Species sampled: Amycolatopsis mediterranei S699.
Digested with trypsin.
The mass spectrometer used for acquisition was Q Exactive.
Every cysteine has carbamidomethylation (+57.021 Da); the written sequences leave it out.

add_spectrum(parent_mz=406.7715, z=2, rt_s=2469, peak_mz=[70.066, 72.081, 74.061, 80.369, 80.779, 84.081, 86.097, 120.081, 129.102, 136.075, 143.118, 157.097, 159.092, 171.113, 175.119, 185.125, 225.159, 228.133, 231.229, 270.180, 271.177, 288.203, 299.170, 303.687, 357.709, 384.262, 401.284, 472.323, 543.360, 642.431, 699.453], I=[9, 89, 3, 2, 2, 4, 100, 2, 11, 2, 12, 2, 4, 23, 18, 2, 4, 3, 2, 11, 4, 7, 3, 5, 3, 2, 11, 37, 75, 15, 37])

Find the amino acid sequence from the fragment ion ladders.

The 2+ precursor ion, m/z 406.7715, has neutral mass 811.528 Da.

In the y series, reading runs from the C-terminus and begins at water plus a proton (19.018):
y1 175.119: +156.101 = R
y2 288.203: +113.084 = L/I
y3 401.284: +113.081 = L/I
y4 472.323: +71.039 = A
y5 543.360: +71.037 = A
y6 642.431: +99.071 = V
y7 699.453: +57.022 = G
Gap from the last y ion to MH+: 113.08 = L/I

From the N-terminus, the b series, with one proton (1.007) as its origin:
b2 171.113: +170.106 = a gap (could be A + V, or G + L/I, in either order)
b3 270.180: +99.067 = V

Matched to LGVAAILR, 811.528 Da calc. Note that the steps do not separate L from I.

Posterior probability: 0.99
Ion assignments:
- 175.12: y1+
- 288.20: y2+
- 401.28: y3+
- 472.32: y4+
- 543.36: y5+
- 642.43: y6+
- 699.45: y7+
- 171.11: b2+
- 270.18: b3+
- 271.18: y2-NH3+
- 384.26: y3-NH3+
- 143.12: a2+
- 129.10: int GV-CO
- 157.10: int GV
- 228.13: int GVA
- 299.17: int GVAA
- 72.08: Imm-V
- 86.10: Imm-L/I